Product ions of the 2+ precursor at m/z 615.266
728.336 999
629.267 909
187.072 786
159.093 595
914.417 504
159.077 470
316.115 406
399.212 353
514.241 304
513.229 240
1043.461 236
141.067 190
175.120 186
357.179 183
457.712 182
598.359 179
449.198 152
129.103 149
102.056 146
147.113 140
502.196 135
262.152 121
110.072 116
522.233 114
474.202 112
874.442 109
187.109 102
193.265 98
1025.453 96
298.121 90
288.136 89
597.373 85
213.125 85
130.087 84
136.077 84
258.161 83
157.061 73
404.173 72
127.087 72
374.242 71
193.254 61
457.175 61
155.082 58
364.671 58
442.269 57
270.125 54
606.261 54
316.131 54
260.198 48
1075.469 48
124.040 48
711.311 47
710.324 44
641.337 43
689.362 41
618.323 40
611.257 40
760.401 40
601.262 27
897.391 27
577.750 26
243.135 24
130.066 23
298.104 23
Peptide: GEEWVDDHSR 99%
Mods: none | Formula: C51H72N16O20 | Matched intensity: 76% | Protein: Cornulin (CRNN, Q9UBG3) | Protein positions: 439-448 | Protein's organism: Homo sapiens | Stretches of unproven order: G1-E2
Identified fragments:
102.06  immonium E
110.07  immonium H
159.08  a2
159.09  immonium W
175.12  y1
187.07  b2
262.15  y2
288.14  int EW-CO
298.10  b3-H2O
298.12  int EW-H2O
316.12  b3
316.13  int EW
364.67  y6++
399.21  y3
449.20  y7-NH3++
457.71  y7++
474.20  a4
502.20  b4
513.23  y8-H2O++
514.24  y4
522.23  y8++
577.75  y9-H2O++
601.26  b5
606.26  prec-H2O++
611.26  y5-H2O
629.27  y5
710.32  y6-H2O
711.31  y6-NH3
728.34  y6
897.39  y7-NH3
914.42  y7
1025.45  y8-H2O
1043.46  y8

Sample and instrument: Organism: Homo sapiens. Conditions of this sample: material: saliva; clinical group: healthy. Fragmentation was carried out by HCD.